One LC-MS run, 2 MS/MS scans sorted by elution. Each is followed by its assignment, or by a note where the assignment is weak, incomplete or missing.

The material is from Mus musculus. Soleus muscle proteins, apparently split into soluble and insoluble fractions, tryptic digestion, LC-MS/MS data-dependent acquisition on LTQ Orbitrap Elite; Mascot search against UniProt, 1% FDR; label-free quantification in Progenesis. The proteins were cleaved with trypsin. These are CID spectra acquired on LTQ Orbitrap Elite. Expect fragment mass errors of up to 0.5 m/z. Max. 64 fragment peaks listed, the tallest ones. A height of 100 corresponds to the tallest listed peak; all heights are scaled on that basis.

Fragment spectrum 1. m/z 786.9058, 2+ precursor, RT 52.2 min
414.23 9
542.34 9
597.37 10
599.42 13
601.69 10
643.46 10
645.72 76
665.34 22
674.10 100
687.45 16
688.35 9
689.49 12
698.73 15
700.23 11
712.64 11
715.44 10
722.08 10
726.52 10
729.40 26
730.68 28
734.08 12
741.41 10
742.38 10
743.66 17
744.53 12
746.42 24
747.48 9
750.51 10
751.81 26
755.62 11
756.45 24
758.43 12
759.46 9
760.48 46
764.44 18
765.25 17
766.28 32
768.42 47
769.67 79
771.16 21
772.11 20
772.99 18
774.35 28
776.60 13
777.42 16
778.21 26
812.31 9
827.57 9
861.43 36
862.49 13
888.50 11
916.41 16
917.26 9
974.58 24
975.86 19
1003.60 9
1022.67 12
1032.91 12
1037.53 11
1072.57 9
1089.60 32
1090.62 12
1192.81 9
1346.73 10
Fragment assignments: y5 at 746.42, y6 at 861.43, y7 at 974.58, y8 at 1089.60, y10++ at 645.72, y11 at 1346.73, y11++ at 674.10, y12++ at 730.68, b6 at 599.42, b7 at 712.64, b8 at 827.57, y5-NH3 at 729.40, y8-NH3 at 1072.57, b9-H2O at 1003.60, precursor-H2O++ at 778.21, y5 13C at 747.48, y6 13C at 862.49, y8 13C at 1090.62
First choice: LLGSLDIDH[Carbamidomethyl]NQYK
Estimated confidence: 70%
Other contenders: anything else (30%)

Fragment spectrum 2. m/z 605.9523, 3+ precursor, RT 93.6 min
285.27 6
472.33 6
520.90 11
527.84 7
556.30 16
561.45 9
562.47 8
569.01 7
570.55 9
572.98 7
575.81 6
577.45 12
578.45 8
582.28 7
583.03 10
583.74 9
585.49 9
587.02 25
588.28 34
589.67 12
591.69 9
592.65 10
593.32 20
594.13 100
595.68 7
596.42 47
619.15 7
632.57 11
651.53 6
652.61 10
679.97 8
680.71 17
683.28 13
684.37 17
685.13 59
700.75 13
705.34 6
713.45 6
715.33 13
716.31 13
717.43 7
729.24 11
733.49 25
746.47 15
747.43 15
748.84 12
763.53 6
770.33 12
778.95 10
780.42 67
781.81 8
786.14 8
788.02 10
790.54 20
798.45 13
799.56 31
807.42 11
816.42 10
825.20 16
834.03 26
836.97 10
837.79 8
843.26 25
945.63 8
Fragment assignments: y6 at 680.71, y12++ at 679.97, y14++ at 788.02, b6 at 700.75, b10++ at 569.01, b14++ at 799.56, b15++ at 843.26
First choice: [Carbamidomethyl]-AISEELDHALNDMTSI
Estimated confidence: 55%
Other contenders: AISEE[Carbamidomethyl]LDHALNDMTSI (5%); anything else (40%)
The peaks do not settle the modification site.